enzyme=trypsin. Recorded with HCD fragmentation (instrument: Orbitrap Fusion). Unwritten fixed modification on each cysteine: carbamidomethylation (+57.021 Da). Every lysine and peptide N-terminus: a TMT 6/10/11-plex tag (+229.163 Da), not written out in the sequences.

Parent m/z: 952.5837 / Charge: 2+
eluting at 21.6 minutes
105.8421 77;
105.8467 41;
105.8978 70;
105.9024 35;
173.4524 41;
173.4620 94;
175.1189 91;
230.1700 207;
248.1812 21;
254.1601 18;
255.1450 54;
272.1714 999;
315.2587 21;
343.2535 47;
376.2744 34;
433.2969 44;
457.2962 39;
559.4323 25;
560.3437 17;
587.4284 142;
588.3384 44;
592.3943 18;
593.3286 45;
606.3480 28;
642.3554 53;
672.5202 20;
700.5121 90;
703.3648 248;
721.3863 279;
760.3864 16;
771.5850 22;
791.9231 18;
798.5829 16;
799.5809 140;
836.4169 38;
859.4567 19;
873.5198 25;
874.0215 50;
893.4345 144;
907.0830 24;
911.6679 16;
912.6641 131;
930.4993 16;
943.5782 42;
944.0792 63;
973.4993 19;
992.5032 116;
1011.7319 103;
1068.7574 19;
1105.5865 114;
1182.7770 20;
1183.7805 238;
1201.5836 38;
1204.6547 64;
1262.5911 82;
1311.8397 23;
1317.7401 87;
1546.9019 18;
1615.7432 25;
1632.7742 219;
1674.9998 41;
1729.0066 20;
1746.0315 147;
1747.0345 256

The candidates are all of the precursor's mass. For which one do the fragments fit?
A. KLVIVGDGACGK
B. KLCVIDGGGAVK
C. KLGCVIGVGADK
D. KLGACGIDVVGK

Option: A; peptide: KLVIVGDGACGK.

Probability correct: 0.99
Explained peaks: [(230.1700, "cleaved tag"), (376.2744, "y1"), (433.2969, "y2"), (559.4323, "a1"), (587.4284, "b1"), (592.3943, "b7^2+"), (593.3286, "y3"), (672.5202, "a2"), (700.5121, "b2"), (721.3863, "y5"), (771.5850, "a3"), (799.5809, "b3"), (836.4169, "y6"), (893.4345, "y7"), (912.6641, "b4"), (943.5782, "precursor-H2O^2+"), (944.0792, "precursor-NH3^2+"), (992.5032, "y8"), (1011.7319, "b5"), (1068.7574, "b6"), (1105.5865, "y9"), (1183.7805, "b7"), (1204.6547, "y10"), (1311.8397, "b9"), (1317.7401, "y11")]